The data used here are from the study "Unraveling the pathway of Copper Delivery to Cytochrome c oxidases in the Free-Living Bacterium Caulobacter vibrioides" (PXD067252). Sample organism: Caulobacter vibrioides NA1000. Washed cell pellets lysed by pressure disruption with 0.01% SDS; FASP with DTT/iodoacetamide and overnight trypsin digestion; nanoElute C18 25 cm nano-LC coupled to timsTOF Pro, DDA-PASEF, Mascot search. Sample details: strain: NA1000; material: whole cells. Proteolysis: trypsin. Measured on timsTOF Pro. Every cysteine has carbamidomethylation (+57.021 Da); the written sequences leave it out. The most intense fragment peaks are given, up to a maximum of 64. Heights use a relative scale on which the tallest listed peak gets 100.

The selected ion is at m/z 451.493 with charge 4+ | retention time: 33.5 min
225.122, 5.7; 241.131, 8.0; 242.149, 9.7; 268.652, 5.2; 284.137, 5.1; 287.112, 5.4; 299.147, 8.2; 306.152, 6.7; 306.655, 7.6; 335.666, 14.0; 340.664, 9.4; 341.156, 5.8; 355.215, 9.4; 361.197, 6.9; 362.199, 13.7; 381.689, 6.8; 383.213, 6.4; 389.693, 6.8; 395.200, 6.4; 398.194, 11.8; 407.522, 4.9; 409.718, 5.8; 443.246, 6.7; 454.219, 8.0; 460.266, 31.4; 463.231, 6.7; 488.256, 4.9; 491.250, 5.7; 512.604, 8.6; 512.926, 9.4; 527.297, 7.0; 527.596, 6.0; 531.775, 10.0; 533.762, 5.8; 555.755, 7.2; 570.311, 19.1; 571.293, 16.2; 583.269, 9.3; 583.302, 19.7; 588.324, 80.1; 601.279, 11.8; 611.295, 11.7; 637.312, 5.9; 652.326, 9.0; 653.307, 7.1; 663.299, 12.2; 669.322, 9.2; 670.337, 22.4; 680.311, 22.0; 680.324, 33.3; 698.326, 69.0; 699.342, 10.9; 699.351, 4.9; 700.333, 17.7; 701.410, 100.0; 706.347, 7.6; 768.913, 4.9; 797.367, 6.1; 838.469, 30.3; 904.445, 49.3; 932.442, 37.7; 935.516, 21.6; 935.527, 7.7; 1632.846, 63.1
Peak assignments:
- y5, 701.410
- y4, 588.324
- internal PERPMS, 698.326
- y13, 1632.846
- y3, 460.266
- y6, 838.469
- y7, 935.516
- y4-H2O, 570.311
- y4-NH3, 571.293
- internal PERPM, 611.295
- y12 3+, 512.604
- internal LQVW, 527.297
- y2, 361.197
- y3-NH3, 443.246
Top candidate: GLPERPMSPHLQVWR - 99%
PTMs: none | Elemental formula: C81H127N25O20S | Calculated monoisotopic mass: 1801.9410 Da | Intensity explained: 47% | Bond coverage: 8 of 14 | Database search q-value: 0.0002 | Protein match: Succinate dehydrogenase cytochrome b556 subunit (sdhC, A0A0H3CDW7) | Location: 7-21 | Protein's organism: Caulobacter vibrioides | Observed mass: 1801.943 Da | Order not fixed by the main ion series: G1-L2, E4-S8, W14-R15